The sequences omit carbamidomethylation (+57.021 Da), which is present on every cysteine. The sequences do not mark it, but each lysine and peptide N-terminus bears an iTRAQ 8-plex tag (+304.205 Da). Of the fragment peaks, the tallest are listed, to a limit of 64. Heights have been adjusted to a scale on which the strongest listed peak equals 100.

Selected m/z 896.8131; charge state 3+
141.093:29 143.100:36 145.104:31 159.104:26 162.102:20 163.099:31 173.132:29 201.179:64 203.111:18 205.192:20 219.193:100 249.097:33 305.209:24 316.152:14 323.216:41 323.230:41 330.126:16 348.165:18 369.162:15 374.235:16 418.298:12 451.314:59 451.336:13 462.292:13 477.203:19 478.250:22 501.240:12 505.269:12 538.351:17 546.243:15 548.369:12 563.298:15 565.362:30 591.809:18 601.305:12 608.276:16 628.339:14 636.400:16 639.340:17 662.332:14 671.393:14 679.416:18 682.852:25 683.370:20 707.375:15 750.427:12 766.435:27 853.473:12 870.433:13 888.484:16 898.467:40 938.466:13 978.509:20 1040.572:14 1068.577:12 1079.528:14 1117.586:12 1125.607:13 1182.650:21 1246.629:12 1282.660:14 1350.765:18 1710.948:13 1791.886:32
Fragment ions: y(1) = 451.314; y(2) = 565.362; y(3) = 679.416; y(4) = 766.435; b(6)^2+ = 478.250; b(7) = 1068.577; b(8)^2+ = 563.298; b(9)^2+ = 591.809; b(6)-NH3 = 938.466; b(11)-H2O^2+ = 682.852; b(15)-H2O = 1791.886; a(7) = 1040.572
Suggested sequence: Q(-17.03)HVESSLGGVTVEQAISNNK [less likely]
Neutral mass: 2687.417 Da

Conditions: Organism(s): Arachis hypogaea. Experimental condition: run type: fraction series; material: shell; extract: high-pH reversed-phase peptide fraction; itraq channels: mixed treatment conditions. Proteolytic enzyme: trypsin. Instrument used: TripleTOF 5600.